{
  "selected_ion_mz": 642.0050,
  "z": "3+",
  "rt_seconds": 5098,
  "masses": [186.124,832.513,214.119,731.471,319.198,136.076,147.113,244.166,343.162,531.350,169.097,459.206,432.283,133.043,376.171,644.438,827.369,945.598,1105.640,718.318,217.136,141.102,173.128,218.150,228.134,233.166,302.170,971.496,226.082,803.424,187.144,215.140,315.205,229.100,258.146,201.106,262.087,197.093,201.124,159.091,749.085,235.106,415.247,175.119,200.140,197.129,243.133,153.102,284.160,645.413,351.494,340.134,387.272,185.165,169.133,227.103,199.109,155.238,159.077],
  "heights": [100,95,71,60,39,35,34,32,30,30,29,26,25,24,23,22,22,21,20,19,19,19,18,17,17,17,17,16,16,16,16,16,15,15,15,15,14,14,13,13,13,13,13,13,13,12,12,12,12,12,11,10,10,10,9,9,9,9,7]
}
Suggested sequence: NVEPMFTC[Carbamidomethyl]ITSLVLTAK, secure
Mods: carbamidomethylation on C8
Formula: C85H142N20O26S2
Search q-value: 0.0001
Neutral mass: 1922.993 Da
Order taken from the database: N1-V2, P4-F6
Assigned peaks:
ion	m/z
a2	186.124
y8	832.513
b2	214.119
y7	731.471
y3	319.198
y1	147.113
b3	343.162
y5	531.350
y4	432.283
imm. C(cam)	133.043
internal PMF	376.171
y6	644.438
y9	945.598
y10	1105.640
b6	718.318
y2	218.150
y3-NH3	302.170
internal IT-CO	187.144
internal IT	215.140
internal PM	229.100
internal PM-CO	201.106
internal TC[Carbamidomethyl]	262.087
b2-NH3	197.093
y2-NH3	201.124
y2-H2O	200.140
internal IT-H2O	197.129
internal EP	227.103
internal EP-CO	199.109

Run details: The protease used was trypsin. The fragments were produced by HCD.